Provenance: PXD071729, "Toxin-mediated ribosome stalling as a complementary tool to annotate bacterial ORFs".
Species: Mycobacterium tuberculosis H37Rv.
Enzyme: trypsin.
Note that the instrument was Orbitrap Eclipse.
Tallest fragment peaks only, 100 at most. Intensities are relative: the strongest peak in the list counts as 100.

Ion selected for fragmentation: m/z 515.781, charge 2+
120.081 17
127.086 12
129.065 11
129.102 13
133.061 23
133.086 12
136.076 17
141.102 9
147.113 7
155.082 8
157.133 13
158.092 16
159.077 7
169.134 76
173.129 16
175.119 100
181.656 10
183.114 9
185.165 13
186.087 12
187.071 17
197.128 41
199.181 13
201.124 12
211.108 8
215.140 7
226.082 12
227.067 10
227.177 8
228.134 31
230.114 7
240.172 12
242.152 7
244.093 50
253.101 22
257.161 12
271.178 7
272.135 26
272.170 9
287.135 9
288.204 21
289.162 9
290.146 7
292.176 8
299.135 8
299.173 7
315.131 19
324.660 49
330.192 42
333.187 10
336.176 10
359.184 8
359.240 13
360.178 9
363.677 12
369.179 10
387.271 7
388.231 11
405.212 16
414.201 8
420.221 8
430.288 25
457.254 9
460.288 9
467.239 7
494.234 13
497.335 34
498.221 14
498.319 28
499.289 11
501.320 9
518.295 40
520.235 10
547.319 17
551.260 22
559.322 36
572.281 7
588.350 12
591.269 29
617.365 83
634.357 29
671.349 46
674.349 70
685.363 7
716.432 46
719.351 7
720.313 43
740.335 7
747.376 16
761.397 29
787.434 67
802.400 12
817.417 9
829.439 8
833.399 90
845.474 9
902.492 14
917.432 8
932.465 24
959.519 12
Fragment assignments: 175.119 = y1, 405.212 = y3, 518.295 = y4, 617.365 = y5, 716.432 = y6, 845.474 = y7, 902.492 = y8, 959.519 = y9, 129.065 = b2, 186.087 = b3, 315.131 = b4, 414.201 = b5, 287.135 = y2-NH3, 158.092 = a3
Peptide call: AGGEVVITER (confidence 0.99)
Formula: C43H75N13O16; Bonds covered: 8 of 9; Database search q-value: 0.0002; Organism: Mycobacterium tuberculosis; Residues the ladder does not order: T8-E9
Probable co-eluting peptide: DQLDEAALR, 2+, precursor 515.76. Ions: 244.093 = b2, 288.204 = y2, 359.240 = y3, 559.322 = y5, 674.349 = y6, 787.434 = y7